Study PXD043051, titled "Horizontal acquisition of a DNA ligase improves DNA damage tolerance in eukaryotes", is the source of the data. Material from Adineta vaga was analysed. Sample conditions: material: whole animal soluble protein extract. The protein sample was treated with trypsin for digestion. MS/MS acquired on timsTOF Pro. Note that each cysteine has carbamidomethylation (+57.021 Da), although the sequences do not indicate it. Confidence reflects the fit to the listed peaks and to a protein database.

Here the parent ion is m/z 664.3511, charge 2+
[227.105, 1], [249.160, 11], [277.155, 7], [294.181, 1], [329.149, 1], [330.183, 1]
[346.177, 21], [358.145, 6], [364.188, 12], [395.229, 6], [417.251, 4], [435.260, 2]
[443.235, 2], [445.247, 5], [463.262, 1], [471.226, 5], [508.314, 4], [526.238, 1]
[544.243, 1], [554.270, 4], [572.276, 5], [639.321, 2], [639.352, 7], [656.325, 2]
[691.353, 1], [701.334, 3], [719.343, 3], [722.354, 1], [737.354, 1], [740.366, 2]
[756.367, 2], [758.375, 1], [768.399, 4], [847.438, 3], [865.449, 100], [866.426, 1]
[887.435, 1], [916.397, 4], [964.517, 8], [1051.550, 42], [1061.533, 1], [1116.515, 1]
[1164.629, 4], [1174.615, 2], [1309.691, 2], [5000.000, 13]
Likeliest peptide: YLSVPEMITFK
Assignment confidence: high
Molecular formula: C63H98N12O17S
Calculated monoisotopic mass: 1326.6894 Da
Precursor error: -1.3 ppm
Explained intensity: 81%
Measured neutral mass: 1326.688 Da
Order not fixed by the main ion series: F10-K11
Peak labels:
227.105 → internal PE
249.160 → a2+
277.155 → b2+
294.181 → y2+
346.177 → b3-H2O+
358.145 → internal PEM
364.188 → b3+
395.229 → y3+
445.247 → b4-H2O+
471.226 → internal PEMI
508.314 → y4+
572.276 → internal PEMIT
639.352 → y5+
719.343 → internal PEMITF
768.399 → y6+
847.438 → y7-H2O+
865.449 → y7+
964.517 → y8+
1051.550 → y9+
1164.629 → y10+